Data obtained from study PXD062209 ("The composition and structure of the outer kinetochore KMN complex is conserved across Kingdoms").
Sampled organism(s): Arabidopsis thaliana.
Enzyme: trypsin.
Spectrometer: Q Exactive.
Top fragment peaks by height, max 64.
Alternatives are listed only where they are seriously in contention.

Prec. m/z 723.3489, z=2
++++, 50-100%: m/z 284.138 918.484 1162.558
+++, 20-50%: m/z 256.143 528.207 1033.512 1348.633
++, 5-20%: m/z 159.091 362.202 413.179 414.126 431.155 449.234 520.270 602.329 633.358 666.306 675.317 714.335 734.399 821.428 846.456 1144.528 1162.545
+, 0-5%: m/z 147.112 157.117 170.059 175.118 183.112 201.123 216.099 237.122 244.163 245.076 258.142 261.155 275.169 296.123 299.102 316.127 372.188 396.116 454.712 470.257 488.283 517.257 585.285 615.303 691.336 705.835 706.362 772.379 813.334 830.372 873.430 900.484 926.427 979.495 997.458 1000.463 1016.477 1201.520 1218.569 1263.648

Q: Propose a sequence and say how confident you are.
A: PWEDPSTLASSQK (confidence 0.99)

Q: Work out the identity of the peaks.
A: y1 (147.112), W immonium (159.091), internal ED (245.076), a2 (256.143), y2-17 (258.142), y2 (275.169), b2 (284.138), internal WE (316.127), y3 (362.202), b3 (413.179), internal WED (431.155), y4 (449.234), internal PSTLA (470.257), y10^2 (517.257), y5 (520.270), b4 (528.207), y6 (633.358), y12-17^2 (666.306), precursor-18^2 (714.335), y7 (734.399), b7 (813.334), y8 (821.428), y9-18 (900.484), y9 (918.484), b8 (926.427), b9 (997.458), y10-17 (1016.477), y10 (1033.512), y11 (1162.558), y12 (1348.633)

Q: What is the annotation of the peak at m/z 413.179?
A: Ion b3 is the peak at m/z 413.179: the first 3 residues (PWE), charge 1+.

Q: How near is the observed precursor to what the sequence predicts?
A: The mass error is -0.1 ppm, as the calculated m/z is 723.3490.

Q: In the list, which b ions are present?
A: b2, b3, b4, b7, b8 and b9.